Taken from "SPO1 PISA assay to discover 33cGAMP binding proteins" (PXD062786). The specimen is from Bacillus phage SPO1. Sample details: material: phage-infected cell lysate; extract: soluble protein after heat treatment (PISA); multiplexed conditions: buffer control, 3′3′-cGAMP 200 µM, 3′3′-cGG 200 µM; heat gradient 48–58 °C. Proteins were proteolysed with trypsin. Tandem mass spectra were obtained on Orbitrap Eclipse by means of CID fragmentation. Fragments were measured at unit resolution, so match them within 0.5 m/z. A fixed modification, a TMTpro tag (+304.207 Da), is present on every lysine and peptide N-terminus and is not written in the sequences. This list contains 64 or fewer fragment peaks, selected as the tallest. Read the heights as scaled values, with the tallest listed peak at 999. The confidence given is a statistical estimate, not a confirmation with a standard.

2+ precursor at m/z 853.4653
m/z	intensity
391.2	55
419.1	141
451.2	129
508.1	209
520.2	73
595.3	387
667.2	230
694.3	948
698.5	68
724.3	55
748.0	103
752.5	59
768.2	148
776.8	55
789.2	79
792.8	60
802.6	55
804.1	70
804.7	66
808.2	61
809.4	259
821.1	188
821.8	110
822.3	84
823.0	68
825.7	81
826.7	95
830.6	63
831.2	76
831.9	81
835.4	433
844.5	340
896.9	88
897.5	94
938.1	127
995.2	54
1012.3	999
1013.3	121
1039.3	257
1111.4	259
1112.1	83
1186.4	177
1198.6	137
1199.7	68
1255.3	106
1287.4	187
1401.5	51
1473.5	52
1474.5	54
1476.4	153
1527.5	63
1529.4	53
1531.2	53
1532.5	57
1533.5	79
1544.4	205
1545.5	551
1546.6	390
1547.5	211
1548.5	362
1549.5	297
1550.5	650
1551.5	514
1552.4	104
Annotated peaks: 451.2 y_1 +K, 508.1 y_2 +G, 595.3 y_3 +S, 694.3 y_4 +V, 809.4 y_5 +D, 938.1 y_6 +E, 1039.3 y_7 +T, 1186.4 y_8 +F, 1287.4 y_9 +T, 419.1 b_1 +N, 520.2 b_2 +T, 667.2 b_3 +F, 768.2 b_4 +T, 897.5 b_5 +E, 1012.3 b_6 +D, 1111.4 b_7 +V, 1198.6 b_8 +S, 1255.3 b_9 +G, 995.2 b_6-NH3, 391.2 a_1, 844.5 p-H2O 2+, 1013.3 b_6 13C, 1199.7 b_8 13C
Potential peptides:
1. NTFTEDVSGK [almost certain, 99%]
Mods: only the fixed ones; Monoisotopic mass: 1704.9180 Da; Intensity explained: 48%; Bonds covered: 9 of 9; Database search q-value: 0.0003; Observed mass: 1704.916 Da